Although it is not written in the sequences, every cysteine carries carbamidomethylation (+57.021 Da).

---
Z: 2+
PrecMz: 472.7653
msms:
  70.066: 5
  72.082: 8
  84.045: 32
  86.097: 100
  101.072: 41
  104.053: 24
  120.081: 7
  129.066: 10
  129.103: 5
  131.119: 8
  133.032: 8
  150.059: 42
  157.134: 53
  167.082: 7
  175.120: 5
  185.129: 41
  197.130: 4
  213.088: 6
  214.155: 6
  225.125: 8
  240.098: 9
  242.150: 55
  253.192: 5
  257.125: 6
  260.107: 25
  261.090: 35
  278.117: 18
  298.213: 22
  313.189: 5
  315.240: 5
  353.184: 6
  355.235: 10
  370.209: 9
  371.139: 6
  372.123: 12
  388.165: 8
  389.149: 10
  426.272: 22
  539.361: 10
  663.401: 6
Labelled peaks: y1 +M 150.059, y2 +Q 278.117, b2 +AL 185.129, b3 +L 298.213, b4 +Q 426.272, b5 +I 539.361, y2-H2O 260.107, y2-NH3 261.090, y3-H2O 388.165, y3-NH3 389.149, a2 157.134, int LQ-CO 214.155, int LQ 242.150, int QQ 257.125, int LLQ 355.235, int QIQ 370.209, Imm-Q-NH3 84.045, Imm-L/I 86.097, Imm-Q 101.072, Imm-M 104.053
ID: ALLQIQQM
P(correct): 0.99
PTMs: none | Chemical formula: C41H73N11O12S | Monoisotopic mass: 943.5161 Da | Intensity explained: 81% | Bond coverage: 6 of 7 | Neutral mass: 943.516 Da | Termini: one end was not made by the enzyme | Order taken from the database: A1-L2

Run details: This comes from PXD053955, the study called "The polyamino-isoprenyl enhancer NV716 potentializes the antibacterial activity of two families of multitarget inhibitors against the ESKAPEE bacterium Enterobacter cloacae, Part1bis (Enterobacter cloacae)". Organism: Enterobacter cloacae. Experimental condition: strain: ATCC 23355; material: cell lysate; extract: streptavidin enrichment of click-labelled proteins. enzyme=trypsin. Mass spectrometer: Q Exactive Plus. Peaks come from MaxQuant's processed lists, in which most multiply charged fragments are given as 1+.